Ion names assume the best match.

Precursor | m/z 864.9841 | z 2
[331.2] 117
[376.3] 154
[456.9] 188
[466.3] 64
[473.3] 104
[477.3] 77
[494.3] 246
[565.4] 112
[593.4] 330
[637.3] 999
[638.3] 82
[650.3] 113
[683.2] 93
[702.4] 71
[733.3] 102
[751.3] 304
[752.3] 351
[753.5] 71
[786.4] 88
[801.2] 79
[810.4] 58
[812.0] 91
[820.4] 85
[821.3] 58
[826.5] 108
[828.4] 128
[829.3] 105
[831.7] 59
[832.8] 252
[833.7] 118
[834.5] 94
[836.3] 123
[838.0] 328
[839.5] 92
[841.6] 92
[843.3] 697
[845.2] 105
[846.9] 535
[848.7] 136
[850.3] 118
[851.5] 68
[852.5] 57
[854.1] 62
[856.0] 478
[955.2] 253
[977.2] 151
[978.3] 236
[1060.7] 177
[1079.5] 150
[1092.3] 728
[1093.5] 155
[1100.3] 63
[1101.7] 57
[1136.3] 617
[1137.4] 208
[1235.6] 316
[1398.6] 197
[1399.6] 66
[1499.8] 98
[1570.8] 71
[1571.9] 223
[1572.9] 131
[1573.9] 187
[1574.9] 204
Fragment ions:
  376.3 y1 +K[TMT6plex]
  477.3 y2 +T
  637.3 y3 +C[Carbamidomethyl]
  752.3 y4 +D
  978.3 y6 +LL
  1079.5 y7 +T
  1136.3 y8 +G
  1235.6 y9 +V
  1398.6 y10 +Y
  331.2 b1 +[TMT6plex]-T
  494.3 b2 +Y
  593.4 b3 +V
  650.3 b4 +G
  751.3 b5 +T
  1092.3 b8 +LLD
  733.3 b5-H2O
  466.3 a2
  565.4 a3
  856.0 prec-H2O^2
  638.3 y3 iso1
  753.5 y4 iso1
  1093.5 b8 iso1
  1137.4 y8 iso1
  1399.6 y10 iso1
Match: [TMT6plex]-TYVGTLLDC[Carbamidomethyl]TK[TMT6plex] [0.99]
Modified residues: a TMT 6/10/11-plex tag on the N-terminus, carbamidomethylation on C9 and a TMT 6/10/11-plex tag on K11
Formula: C71[13C]8H131N15[15N]2O23S
Calculated mass: 1727.9534 Da
Intensity explained: 52%
Backbone bonds with an ion: 9 of 10
Species: Homo sapiens
Neutral mass: 1727.954 Da
Residues whose order the peaks leave open: none

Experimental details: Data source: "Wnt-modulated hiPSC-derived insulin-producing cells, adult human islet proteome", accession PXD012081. In terms of species, the sample is from Homo sapiens. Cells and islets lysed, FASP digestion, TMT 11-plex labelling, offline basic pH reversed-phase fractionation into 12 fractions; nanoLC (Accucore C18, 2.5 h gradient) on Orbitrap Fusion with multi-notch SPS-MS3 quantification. Recorded for this sample: run type: fraction series; material: hiPSC-derived pancreatic endocrine cells and adult pancreatic islets (mixed in TMT pool); extract: basic pH reversed-phase peptide fraction. Enzyme: trypsin. Acquired on Orbitrap Fusion with CID. MS2 resolution: low (0.5 m/z tolerance).